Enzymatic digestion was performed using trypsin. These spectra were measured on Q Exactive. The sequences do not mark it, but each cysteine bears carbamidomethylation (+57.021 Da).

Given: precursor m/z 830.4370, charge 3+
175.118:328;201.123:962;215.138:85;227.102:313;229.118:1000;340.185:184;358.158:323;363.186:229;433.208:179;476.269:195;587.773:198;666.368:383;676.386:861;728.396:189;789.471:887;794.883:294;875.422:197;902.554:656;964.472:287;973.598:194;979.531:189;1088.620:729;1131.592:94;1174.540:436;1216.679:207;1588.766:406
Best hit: VEELTRM[Oxidation]PSDVQDALITVLSEK
Confidence: 0.99
Elemental formula: C106H181N27O39S
Calculated monoisotopic mass: 2488.2731 Da
Cleavages seen: 13 of 21
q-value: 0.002
Measured neutral mass: 2488.289 Da
Order not shown by the fragments: V1-E2, L4-R6, P8-D10, T17-V18, S20-K22
Assigned peaks:
- 201.123: a2+
- 215.138: int. LT
- 229.118: b2+
- 358.158: b3+
- 363.186: y3+
- 476.269: y4+
- 587.773: b10++
- 676.386: y6+
- 728.396: b6+
- 789.471: y7+
- 875.422: b7+
- 902.554: y8+
- 973.598: y9+
- 1088.620: y10+
- 1174.540: b10+
- 1216.679: y11+